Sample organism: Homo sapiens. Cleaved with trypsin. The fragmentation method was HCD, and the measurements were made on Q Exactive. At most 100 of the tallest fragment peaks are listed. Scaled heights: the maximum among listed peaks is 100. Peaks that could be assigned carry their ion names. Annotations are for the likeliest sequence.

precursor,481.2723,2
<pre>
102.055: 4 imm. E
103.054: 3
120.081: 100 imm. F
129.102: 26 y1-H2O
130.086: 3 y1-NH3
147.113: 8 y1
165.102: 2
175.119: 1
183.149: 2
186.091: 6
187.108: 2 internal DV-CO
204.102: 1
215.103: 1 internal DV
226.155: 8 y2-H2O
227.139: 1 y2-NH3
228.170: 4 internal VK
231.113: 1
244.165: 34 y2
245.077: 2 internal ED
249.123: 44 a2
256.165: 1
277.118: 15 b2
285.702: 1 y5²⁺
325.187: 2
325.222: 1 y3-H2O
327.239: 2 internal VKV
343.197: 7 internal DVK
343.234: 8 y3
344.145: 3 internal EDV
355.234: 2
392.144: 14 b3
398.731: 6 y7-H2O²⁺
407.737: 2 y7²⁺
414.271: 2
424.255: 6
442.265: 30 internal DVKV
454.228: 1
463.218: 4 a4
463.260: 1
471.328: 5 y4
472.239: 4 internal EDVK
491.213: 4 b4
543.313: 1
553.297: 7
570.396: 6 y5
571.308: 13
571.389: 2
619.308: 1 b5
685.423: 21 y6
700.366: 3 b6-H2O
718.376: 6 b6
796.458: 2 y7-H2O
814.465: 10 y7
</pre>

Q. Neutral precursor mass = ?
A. The neutral mass is 960.530 Da, from (m/z − 1.00728) × 2.

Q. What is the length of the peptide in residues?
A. 8 residues.

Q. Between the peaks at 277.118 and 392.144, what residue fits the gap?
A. Observed 115.026, residue mass 115.027, matched to aspartate (D).

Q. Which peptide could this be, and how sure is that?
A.
1. FEDVKVPK (confidence 99%)

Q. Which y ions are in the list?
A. y1, y2, y3, y4, y5, y6 and y7.